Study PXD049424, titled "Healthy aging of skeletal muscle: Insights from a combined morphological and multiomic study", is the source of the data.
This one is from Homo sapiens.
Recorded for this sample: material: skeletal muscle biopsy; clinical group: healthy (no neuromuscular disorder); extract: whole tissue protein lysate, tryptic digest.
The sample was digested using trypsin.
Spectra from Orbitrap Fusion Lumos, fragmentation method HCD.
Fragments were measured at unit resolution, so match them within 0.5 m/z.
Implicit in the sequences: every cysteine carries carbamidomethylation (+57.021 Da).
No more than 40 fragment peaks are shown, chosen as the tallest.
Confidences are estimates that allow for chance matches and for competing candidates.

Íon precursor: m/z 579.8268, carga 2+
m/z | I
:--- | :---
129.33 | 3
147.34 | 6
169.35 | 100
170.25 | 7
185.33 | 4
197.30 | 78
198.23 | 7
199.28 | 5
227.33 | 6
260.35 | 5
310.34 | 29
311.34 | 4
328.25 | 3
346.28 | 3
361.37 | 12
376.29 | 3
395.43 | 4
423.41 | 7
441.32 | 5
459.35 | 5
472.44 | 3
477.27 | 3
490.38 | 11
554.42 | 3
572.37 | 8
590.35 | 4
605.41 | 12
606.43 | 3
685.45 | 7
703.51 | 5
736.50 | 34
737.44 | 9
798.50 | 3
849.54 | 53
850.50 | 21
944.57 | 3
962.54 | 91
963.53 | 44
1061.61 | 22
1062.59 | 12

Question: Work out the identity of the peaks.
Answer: y1-H2O (129.33) | y1 (147.34) | a2 (169.35) | b2 (197.30) | y2 (260.35) | b3 (310.34) | y3 (361.37) | a4 (395.43) | b4 (423.41) | y4-H2O (472.44) | y4 (490.38) | b5 (554.42) | y5 (605.41) | y5 iso1 (606.43) | y6 (736.50) | y6 iso1 (737.44) | b7 (798.50) | y7 (849.54) | y7 iso1 (850.50) | y8-H2O (944.57) | y8 (962.54) | y8 iso1 (963.53) | y9 (1061.61) | y9 iso1 (1062.59)

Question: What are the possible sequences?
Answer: PVILMDETLK
Confidence: 99%

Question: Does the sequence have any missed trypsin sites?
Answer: It has none.

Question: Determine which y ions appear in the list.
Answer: y1, y2, y3, y4, y5, y6, y7, y8 and y9.

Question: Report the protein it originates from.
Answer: Sarcoplasmic/endoplasmic reticulum calcium ATPase 2 (ATP2A2, P16615), residues 975 to 984.